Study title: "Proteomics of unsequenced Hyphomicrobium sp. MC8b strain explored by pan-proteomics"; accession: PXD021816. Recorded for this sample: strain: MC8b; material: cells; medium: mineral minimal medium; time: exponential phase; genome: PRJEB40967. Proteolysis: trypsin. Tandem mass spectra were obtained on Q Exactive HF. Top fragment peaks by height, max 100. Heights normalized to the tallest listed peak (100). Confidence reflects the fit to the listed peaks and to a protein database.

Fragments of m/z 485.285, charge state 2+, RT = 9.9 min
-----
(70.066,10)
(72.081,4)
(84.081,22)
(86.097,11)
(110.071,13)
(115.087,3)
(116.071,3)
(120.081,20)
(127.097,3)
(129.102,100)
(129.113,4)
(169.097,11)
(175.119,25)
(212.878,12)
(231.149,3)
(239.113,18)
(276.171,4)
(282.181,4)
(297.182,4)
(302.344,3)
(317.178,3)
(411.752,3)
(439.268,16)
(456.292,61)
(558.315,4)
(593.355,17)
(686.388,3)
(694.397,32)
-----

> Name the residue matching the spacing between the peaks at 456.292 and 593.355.
gap=137.063; residue=histidine (H); residue mass=137.059

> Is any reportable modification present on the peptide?
No reportable modification.

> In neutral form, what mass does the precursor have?
From (m/z − 1.00728) × 2 we get 968.555 Da.

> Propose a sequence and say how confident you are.
FKTHPAIR (prob. 0.98)

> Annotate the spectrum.
y(1) at 175.119, y(4) at 456.292, y(5) at 593.355, y(5)++ at 297.182, y(6) at 694.397, y(7)++ at 411.752, b(2) at 276.171, y(4)-NH3 at 439.268, int. PA at 169.097, int. TH at 239.113, int. PAI at 282.181, imm(P) at 70.066, imm(K-NH3) at 84.081, imm(L/I) at 86.097, imm(H) at 110.071, imm(F) at 120.081, imm(R) at 129.113